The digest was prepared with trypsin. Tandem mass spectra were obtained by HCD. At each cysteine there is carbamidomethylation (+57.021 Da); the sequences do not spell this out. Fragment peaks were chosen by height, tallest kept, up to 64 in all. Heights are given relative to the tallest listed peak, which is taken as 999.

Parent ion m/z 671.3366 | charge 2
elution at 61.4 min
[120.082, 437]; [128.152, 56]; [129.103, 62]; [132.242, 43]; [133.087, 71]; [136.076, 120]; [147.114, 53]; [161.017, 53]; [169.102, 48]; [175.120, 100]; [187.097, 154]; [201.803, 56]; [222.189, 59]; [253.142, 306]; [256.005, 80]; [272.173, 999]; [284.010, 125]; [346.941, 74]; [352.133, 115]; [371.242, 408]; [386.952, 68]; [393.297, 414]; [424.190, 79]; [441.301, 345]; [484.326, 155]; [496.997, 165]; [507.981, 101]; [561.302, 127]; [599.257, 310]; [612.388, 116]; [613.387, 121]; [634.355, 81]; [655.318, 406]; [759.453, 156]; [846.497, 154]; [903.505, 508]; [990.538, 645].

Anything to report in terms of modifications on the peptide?
Yes, specifically oxidation on M3.

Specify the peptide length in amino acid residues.
It has 12 residues.

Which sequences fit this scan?
FGM[+15.9949]SGSFQLVPR
Probability correct: 0.99

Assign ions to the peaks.
272.173: y2
990.538: y9
903.505: y8
120.082: immonium F
371.242: y3
759.453: y6
484.326: y4
612.388: y5
352.133: b3
175.120: y1

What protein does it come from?
Endonuclease 8-like 1 (NEIL1, Q96FI4), residues 79 to 90.

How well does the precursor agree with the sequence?
Theoretical m/z 671.3346; mass error +2.9 ppm.

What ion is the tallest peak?
The identity of the m/z 272.173 peak is y2: the last 2 residues (PR), charge 1+.